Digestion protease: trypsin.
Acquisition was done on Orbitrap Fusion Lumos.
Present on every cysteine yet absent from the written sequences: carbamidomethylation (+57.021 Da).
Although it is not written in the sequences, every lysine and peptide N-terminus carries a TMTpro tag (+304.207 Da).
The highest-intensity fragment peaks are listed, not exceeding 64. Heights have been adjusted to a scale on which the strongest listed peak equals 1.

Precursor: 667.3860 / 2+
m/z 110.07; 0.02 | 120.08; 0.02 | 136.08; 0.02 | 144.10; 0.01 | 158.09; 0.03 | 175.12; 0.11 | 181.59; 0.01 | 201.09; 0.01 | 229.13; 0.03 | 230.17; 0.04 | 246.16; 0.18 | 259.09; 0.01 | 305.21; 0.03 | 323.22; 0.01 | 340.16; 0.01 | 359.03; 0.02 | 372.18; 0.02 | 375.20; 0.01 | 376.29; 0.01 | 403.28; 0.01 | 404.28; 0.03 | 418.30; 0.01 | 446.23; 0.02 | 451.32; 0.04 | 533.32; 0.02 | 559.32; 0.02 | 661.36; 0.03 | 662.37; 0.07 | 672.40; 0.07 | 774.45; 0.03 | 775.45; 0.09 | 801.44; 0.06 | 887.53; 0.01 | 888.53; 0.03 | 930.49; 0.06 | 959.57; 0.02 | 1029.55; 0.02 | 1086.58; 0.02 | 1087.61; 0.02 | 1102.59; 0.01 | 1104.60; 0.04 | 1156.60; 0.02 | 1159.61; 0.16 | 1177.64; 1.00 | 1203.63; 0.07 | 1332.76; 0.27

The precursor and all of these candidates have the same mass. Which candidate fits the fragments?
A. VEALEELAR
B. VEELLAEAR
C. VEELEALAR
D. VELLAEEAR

B: VEELLAEAR.

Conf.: very high
Explained peaks: y1 +R = 175.12, y2 +A = 246.16, y3 +E = 375.20, y4 +A = 446.23, y5 +L = 559.32, y6 +L = 672.40, y7 +E = 801.44, y8 +E = 930.49, b1 +V = 404.28, b2 +E = 533.32, b3 +E = 662.37, b4 +L = 775.45, b5 +L = 888.53, b6 +A = 959.57, y1-NH3 = 158.09, y2-NH3 = 229.13, a1 = 376.29, internal EEL = 372.18, intact tag = 305.21